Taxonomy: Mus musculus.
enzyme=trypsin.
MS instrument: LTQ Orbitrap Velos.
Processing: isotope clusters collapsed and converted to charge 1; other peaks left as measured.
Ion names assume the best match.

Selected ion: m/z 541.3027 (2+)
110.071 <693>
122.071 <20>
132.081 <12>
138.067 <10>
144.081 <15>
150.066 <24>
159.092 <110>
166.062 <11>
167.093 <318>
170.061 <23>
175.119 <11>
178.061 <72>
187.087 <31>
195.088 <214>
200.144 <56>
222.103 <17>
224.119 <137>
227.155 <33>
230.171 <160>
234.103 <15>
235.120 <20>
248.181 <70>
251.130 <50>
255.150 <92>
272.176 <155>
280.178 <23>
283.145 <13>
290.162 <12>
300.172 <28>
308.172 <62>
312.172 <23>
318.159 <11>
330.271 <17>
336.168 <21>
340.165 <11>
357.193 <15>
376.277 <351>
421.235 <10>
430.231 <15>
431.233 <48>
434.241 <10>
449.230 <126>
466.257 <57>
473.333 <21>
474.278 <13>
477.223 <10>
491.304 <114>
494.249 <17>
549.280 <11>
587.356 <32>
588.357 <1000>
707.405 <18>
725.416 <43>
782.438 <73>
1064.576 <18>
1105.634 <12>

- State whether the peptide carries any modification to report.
  Yes, specifically a TMT 6/10/11-plex tag on K7.

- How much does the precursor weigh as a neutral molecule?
  1080.591 Da, which is the difference m/z − 1.00728 multiplied by 2.

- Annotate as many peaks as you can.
  376.277 y1, 491.304 y2, 588.357 y3, 725.416 y4, 782.438 y5, 300.172 b2, 357.193 b3, 494.249 b4, 474.278 y2-17, 707.405 y4-18, 272.176 a2, 466.257 a4, 167.093 internal-GH-28, 195.088 internal-GH, 235.120 internal-HP, 308.172 internal-LGH, 110.071 imm. H, 159.092 imm. W, 230.171 whole tag

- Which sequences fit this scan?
  - WLGHPDK(tmt) (very strong, 98%)

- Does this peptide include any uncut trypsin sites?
  No missed cleavages.

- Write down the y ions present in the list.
  y1, y2, y3, y4 and y5.